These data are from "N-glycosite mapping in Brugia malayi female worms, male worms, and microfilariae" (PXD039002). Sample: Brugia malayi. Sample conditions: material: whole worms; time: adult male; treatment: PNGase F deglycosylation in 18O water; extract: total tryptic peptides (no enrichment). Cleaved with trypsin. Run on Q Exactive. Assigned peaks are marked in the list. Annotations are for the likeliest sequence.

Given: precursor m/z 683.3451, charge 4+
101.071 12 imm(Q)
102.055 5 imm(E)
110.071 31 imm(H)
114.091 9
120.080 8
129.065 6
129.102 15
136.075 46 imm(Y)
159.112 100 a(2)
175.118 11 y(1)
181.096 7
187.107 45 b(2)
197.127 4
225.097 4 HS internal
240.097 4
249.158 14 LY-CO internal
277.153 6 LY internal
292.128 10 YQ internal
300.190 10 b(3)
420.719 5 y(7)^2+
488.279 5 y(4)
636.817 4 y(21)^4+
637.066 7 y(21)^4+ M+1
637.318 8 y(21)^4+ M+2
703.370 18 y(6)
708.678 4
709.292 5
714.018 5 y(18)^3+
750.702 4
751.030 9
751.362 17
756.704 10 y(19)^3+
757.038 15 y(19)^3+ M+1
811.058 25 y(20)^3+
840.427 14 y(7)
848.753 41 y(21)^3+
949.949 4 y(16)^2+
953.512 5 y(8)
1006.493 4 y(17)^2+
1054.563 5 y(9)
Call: SVLYQQLDEKDDEITLHSQLAER
Certainty: near certain
Next best: none close
Modified residues: none
Molecular formula: C117H188N32O43
Share of listed intensity explained: 84%
Bonds covered: 12 of 22
Protein's organism: Brugia malayi
Order not shown by the fragments: S1-V2, D8-I14, S18-Q19, L20-E22